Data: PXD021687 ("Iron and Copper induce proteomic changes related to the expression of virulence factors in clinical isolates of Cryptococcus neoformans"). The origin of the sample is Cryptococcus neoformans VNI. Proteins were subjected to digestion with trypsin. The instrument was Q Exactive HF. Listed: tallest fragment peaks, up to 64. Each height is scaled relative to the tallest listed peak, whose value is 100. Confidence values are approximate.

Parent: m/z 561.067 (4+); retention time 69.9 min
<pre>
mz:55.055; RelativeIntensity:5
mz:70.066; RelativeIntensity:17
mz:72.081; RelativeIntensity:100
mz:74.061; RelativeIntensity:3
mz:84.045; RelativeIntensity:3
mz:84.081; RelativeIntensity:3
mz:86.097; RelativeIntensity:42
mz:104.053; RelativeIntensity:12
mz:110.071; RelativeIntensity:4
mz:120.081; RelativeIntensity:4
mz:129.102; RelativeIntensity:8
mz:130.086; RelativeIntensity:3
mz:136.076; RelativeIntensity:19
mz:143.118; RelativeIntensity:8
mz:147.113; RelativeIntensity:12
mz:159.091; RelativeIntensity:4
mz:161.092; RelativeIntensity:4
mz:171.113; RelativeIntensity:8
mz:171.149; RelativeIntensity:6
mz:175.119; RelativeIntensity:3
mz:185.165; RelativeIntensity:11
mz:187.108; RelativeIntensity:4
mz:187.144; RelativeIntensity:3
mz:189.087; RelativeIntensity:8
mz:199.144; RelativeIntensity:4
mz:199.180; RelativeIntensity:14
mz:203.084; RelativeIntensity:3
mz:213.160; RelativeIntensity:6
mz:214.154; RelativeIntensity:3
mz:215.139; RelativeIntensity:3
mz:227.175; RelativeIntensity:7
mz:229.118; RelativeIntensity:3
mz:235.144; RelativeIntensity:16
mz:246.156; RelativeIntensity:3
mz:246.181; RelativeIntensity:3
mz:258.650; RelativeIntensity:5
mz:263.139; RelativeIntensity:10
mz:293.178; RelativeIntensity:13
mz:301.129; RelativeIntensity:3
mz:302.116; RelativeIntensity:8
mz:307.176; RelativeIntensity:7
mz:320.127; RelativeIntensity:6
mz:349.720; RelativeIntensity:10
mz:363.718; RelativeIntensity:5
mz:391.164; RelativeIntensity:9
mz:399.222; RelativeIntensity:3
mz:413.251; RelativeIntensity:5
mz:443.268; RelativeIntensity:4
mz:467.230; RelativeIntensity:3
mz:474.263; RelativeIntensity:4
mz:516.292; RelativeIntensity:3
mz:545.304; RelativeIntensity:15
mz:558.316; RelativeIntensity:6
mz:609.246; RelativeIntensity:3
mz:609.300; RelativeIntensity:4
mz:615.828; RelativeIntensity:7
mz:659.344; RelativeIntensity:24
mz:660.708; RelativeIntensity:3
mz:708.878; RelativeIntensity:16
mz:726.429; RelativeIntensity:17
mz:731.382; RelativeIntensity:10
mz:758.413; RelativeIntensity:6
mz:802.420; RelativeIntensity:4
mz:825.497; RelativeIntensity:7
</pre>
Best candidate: YVRPPIVVSDVSRPTPMTVK
Assignment confidence: 99%
Modified residues: none
Elemental formula: C101H169N27O28S
Calculated mass: 2240.2351 Da
Bonds covered: 10 of 19
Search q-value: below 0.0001
Explained peaks:
<pre>
mz:55.055; RelativeIntensity:5; ann:n/a
mz:70.066; RelativeIntensity:17; ann:P immonium
mz:72.081; RelativeIntensity:100; ann:V immonium
mz:74.061; RelativeIntensity:3; ann:y1 2+
mz:84.045; RelativeIntensity:3; ann:n/a
mz:84.081; RelativeIntensity:3; ann:K-NH3 immonium
mz:86.097; RelativeIntensity:42; ann:L/I immonium
mz:104.053; RelativeIntensity:12; ann:M immonium
mz:110.071; RelativeIntensity:4; ann:n/a
mz:120.081; RelativeIntensity:4; ann:n/a
mz:129.102; RelativeIntensity:8; ann:y1-H2O
mz:130.086; RelativeIntensity:3; ann:y1-NH3
mz:136.076; RelativeIntensity:19; ann:Y immonium
mz:143.118; RelativeIntensity:8; ann:n/a
mz:147.113; RelativeIntensity:12; ann:y1
mz:159.091; RelativeIntensity:4; ann:n/a
mz:161.092; RelativeIntensity:4; ann:n/a
mz:171.113; RelativeIntensity:8; ann:n/a
mz:171.149; RelativeIntensity:6; ann:int. VV-CO
mz:175.119; RelativeIntensity:3; ann:n/a
mz:185.165; RelativeIntensity:11; ann:int. IV-CO
mz:187.108; RelativeIntensity:4; ann:int. VS
mz:187.144; RelativeIntensity:3; ann:n/a
mz:189.087; RelativeIntensity:8; ann:n/a
mz:199.144; RelativeIntensity:4; ann:int. VV
mz:199.180; RelativeIntensity:14; ann:n/a
mz:203.084; RelativeIntensity:3; ann:n/a
mz:213.160; RelativeIntensity:6; ann:int. IV
mz:214.154; RelativeIntensity:3; ann:n/a
mz:215.139; RelativeIntensity:3; ann:n/a
mz:227.175; RelativeIntensity:7; ann:n/a
mz:229.118; RelativeIntensity:3; ann:n/a
mz:235.144; RelativeIntensity:16; ann:a2
mz:246.156; RelativeIntensity:3; ann:n/a
mz:246.181; RelativeIntensity:3; ann:y2
mz:258.650; RelativeIntensity:5; ann:b4 2+
mz:263.139; RelativeIntensity:10; ann:b2
mz:293.178; RelativeIntensity:13; ann:n/a
mz:301.129; RelativeIntensity:3; ann:n/a
mz:302.116; RelativeIntensity:8; ann:n/a
mz:307.176; RelativeIntensity:7; ann:b5 2+
mz:320.127; RelativeIntensity:6; ann:n/a
mz:349.720; RelativeIntensity:10; ann:n/a
mz:363.718; RelativeIntensity:5; ann:b6 2+
mz:391.164; RelativeIntensity:9; ann:n/a
mz:399.222; RelativeIntensity:3; ann:n/a
mz:413.251; RelativeIntensity:5; ann:b7 2+
mz:443.268; RelativeIntensity:4; ann:n/a
mz:467.230; RelativeIntensity:3; ann:n/a
mz:474.263; RelativeIntensity:4; ann:n/a
mz:516.292; RelativeIntensity:3; ann:b4
mz:545.304; RelativeIntensity:15; ann:n/a
mz:558.316; RelativeIntensity:6; ann:y10 2+
mz:609.246; RelativeIntensity:3; ann:n/a
mz:609.300; RelativeIntensity:4; ann:n/a
mz:615.828; RelativeIntensity:7; ann:y11 2+
mz:659.344; RelativeIntensity:24; ann:y12 2+
mz:660.708; RelativeIntensity:3; ann:n/a
mz:708.878; RelativeIntensity:16; ann:y13 2+
mz:726.429; RelativeIntensity:17; ann:b6
mz:731.382; RelativeIntensity:10; ann:n/a
mz:758.413; RelativeIntensity:6; ann:y14 2+
mz:802.420; RelativeIntensity:4; ann:n/a
mz:825.497; RelativeIntensity:7; ann:b7
</pre>